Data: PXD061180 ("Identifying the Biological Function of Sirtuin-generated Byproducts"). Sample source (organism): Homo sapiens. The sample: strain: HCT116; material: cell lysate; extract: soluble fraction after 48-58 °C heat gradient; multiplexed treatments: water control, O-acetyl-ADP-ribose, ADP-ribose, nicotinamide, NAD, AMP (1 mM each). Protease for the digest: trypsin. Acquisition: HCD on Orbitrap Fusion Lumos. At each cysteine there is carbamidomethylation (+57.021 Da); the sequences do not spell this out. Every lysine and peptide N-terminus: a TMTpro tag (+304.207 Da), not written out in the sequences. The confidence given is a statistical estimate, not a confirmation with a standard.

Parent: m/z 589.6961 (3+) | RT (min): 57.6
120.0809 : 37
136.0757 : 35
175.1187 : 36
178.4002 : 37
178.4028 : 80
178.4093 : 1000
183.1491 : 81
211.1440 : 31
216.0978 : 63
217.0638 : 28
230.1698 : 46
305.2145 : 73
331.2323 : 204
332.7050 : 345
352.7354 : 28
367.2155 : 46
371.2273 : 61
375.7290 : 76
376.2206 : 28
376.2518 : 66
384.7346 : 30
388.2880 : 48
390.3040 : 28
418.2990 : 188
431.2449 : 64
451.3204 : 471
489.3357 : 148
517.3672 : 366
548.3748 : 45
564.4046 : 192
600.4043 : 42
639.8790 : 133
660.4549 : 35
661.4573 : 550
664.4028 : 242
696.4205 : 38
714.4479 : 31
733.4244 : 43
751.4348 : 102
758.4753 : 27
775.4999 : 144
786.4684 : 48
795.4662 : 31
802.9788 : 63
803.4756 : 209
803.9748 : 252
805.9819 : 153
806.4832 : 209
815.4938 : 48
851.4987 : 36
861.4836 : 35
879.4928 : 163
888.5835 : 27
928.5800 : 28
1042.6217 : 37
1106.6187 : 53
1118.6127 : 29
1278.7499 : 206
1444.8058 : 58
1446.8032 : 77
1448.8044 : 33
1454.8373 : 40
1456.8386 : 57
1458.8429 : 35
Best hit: IVM(ox)SQLNPLK
Probability correct: 99%
Alternative assignments: none
Formula: C67[13C]14H141N15[15N]4O21S | Monoisotopic mass: 1766.0621 Da | Measured neutral mass: 1766.066 Da
Explained peaks: y1 = 451.32 | y2 = 564.40 | y3 = 661.46 | y3++ = 331.23 | y4 = 775.50 | y5 = 888.58 | b1 = 418.30 | b2 = 517.37 | b3 = 664.40 | b4 = 751.43 | b5 = 879.49 | b7 = 1106.62 | y4-NH3 = 758.48 | b3-CH4SO = 600.40 | b4-H2O = 733.42 | b5-CH4SO = 815.49 | b5-H2O = 861.48 | b6-CH4SO = 928.58 | b7-CH4SO = 1042.62 | a1 = 390.30 | a5 = 851.50 | cleaved tag = 305.21